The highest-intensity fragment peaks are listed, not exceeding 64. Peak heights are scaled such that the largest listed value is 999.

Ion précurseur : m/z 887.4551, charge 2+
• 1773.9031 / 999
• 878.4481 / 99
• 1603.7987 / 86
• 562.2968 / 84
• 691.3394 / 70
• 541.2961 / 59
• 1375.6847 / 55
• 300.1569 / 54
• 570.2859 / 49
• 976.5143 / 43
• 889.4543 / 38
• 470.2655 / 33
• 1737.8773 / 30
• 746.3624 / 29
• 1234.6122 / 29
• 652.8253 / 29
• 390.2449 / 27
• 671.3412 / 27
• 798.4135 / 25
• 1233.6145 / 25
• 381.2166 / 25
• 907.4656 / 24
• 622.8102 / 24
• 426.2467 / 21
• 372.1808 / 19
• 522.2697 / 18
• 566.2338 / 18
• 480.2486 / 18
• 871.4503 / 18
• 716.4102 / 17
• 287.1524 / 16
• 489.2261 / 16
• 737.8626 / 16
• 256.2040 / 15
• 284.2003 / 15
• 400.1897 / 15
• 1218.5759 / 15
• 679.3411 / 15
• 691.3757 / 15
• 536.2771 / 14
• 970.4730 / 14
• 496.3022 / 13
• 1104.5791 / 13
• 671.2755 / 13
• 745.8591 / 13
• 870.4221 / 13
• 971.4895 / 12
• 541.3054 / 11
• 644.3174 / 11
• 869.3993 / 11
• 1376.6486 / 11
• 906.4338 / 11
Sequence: AVLDAAEQATLEGDKSR (99%)
Theoretical neutral mass: 1772.8905 Da
Precursor error: +2.9 ppm
Intensity explained: 78%
Bond coverage: 11 of 16
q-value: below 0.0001
Taxon: Brucella abortus
Neutral mass: 1772.896 Da
Order not fixed by the main ion series: A1-V2, A9-T10, G13-D14, K15-R17
Annotated peaks: 390.2449: y3, 562.2968: y5, 691.3394: y6, 976.5143: y9, 1104.5791: y10, 1233.6145: y11, 652.8253: y12++, 1375.6847: y13, 745.8591: y14++, 1603.7987: y15, 284.2003: b3, 470.2655: b5, 541.2961: b6, 798.4135: b8, 970.4730: b10, 480.2486: y9-NH3++, 644.3174: y12-NH3++, 679.3411: y13-H2O++, 381.2166: b4-H2O, 256.2040: a3, 878.4481: parent-H2O++, 1773.9031: parent, 300.1569: int(LDA), 1234.6122: y11 iso1

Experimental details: Biological source: Brucella abortus. Conditions of this sample: material: cell lysate; extract: Strep-tag affinity pull-down of MpcA (MagStrep XT beads). Protease used: trypsin. Data acquired on timsTOF Pro.